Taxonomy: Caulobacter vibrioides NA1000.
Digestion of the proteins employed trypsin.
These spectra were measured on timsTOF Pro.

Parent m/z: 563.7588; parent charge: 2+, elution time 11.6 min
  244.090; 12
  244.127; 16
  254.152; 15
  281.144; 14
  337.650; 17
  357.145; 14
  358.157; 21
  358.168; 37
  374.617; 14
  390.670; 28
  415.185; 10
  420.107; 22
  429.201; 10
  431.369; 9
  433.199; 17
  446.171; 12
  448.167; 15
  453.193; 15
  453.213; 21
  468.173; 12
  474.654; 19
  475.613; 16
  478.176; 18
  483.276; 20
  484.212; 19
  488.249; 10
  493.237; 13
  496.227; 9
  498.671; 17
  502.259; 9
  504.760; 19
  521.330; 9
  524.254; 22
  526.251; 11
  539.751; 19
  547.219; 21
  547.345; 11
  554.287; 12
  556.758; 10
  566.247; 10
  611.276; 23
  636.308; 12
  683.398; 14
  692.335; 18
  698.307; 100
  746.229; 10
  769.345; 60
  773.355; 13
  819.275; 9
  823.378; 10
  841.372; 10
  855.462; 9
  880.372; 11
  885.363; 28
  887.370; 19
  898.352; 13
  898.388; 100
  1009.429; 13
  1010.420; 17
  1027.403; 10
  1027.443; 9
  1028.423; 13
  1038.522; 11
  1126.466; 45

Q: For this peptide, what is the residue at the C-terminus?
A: That is arginine (R).

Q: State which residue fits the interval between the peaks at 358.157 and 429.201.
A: Between the peaks lies a gap of 71.044, matching alanine (A), for which the residue mass is 71.037.

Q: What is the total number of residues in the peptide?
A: The peptide is 10 residues long.

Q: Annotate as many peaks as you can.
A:
- y3, 453.213
- y4, 524.254
- y5, 611.276
- y6, 698.307
- y7, 769.345
- y8, 898.388
- y9, 1027.443
- b3, 358.157
- b4, 429.201
- y8-H2O, 880.372
- y9-H2O, 1009.429
- y9-NH3, 1010.420

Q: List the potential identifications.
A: VEEASSAYDR
Confidence: 90%
Alternative assignments: n/a

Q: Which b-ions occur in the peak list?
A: b3 and b4.